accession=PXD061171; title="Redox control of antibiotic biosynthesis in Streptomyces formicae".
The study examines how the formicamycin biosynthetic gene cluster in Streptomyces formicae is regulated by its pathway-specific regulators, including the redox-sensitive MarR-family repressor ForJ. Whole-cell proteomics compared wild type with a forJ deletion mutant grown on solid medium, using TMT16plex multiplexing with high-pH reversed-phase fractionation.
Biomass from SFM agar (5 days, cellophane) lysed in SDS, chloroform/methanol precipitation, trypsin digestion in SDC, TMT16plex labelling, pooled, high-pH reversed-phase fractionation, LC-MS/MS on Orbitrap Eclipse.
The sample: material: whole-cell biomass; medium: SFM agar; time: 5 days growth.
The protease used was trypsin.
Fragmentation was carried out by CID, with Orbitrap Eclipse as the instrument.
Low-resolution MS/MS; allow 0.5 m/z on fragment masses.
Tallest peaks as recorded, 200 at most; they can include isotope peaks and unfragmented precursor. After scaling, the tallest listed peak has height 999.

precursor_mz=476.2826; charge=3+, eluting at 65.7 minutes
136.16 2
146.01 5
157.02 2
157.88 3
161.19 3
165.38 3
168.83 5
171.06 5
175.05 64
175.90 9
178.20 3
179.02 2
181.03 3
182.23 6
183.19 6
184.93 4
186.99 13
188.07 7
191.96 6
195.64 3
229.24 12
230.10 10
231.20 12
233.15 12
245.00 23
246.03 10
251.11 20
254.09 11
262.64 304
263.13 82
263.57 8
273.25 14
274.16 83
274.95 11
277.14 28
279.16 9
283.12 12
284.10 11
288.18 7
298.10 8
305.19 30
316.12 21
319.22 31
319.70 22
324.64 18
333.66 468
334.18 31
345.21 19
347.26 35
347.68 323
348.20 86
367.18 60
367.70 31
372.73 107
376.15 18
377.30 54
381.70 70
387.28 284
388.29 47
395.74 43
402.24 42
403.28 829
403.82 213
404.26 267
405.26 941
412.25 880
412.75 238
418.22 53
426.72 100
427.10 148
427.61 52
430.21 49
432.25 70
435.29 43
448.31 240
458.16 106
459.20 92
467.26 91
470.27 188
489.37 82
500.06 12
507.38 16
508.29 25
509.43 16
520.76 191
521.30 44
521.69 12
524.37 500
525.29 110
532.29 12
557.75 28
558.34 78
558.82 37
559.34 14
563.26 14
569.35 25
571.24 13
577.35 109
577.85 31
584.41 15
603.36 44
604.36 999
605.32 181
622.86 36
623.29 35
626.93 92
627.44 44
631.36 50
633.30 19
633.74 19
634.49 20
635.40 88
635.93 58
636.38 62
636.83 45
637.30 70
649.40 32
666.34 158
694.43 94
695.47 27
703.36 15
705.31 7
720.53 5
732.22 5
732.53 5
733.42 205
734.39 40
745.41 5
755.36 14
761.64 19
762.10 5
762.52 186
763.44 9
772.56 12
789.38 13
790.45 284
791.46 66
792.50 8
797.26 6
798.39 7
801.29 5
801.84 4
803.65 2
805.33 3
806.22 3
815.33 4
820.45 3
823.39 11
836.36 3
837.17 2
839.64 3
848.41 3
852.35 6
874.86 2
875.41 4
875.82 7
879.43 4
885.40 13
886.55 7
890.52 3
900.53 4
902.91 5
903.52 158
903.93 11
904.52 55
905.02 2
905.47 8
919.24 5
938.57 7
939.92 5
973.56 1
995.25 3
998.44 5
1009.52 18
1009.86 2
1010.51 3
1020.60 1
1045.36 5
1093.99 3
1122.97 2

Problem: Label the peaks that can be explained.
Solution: {"175.05": "y1", "274.16": "y2", "387.28": "y3", "694.43": "y6", "347.68": "y6²⁺", "412.25": "y7²⁺", "418.22": "b1", "489.37": "b2", "604.36": "b3", "733.42": "b4", "520.76": "b7²⁺", "577.35": "b8²⁺", "626.93": "b9²⁺", "403.28": "y7-H2O²⁺", "426.72": "b5-H2O²⁺", "388.29": "y3 isotope", "605.32": "b3 isotope", "695.47": "y6 isotope", "734.39": "b4 isotope"}

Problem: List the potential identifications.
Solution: [TMTpro]-LADEHGILVR
Certainty: good
Also possible: [TMTpro]-LADEGHILVR - speculative

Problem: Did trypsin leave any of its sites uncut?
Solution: Missed sites: 0.

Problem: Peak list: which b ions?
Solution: b1, b2, b3, b4, b7, b8 and b9.

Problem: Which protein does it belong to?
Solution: histidinol-phosphate transaminase (KY5_0651, A0A291Q1S7), residues 291 to 300.